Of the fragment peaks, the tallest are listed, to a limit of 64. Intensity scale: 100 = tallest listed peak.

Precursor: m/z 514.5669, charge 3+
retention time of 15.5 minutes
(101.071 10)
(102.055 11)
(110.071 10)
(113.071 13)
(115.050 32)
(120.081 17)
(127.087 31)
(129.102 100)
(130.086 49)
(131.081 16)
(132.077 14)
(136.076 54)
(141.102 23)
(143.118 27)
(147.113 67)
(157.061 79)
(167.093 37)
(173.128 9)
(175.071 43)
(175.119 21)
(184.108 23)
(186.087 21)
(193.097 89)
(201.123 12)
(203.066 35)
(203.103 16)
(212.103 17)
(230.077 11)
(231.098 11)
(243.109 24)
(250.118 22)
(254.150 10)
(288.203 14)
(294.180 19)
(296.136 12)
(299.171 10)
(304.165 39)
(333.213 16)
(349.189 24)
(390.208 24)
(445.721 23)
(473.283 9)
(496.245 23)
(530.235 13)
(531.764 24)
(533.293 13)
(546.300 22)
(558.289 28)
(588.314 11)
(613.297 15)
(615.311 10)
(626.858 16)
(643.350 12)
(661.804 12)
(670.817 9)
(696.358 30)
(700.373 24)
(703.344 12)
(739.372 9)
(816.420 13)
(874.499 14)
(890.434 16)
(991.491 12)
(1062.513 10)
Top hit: SDNYATH(+57.02)YAESVK, probability 0.90
Elemental formula: C66H96N18O25; Monoisotopic mass: 1540.6794 Da; Bonds covered: 9 of 12; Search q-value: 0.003; Order taken from the database: S1-D2, A9-E10, S11-V12
Explained peaks: 147.11 y1; 333.21 y3; 533.29 y5; 696.36 y6; 890.43 y7; 445.72 y7(2+); 991.49 y8; 496.25 y8(2+); 1062.51 y9; 531.76 y9(2+); 613.30 y10(2+); 203.07 b2; 129.10 y1-H2O; 130.09 y1-NH3; 661.80 y11-NH3(2+); 175.07 a2; 530.24 int YATH(+57.02); 102.06 imm(E); 110.07 imm(H); 136.08 imm(Y)

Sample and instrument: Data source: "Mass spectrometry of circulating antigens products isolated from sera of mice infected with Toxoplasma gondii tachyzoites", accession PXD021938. Sample conditions: organism: Mus musculus infected with Toxoplasma gondii; material: serum; treatment: infection with T. gondii RH tachyzoites; time: 60 h post-infection; extract: immunoprecipitation with anti-ESA mouse serum, SDS-PAGE. The peptides result from digestion with trypsin. What were the spectra measured on? Q Exactive HF.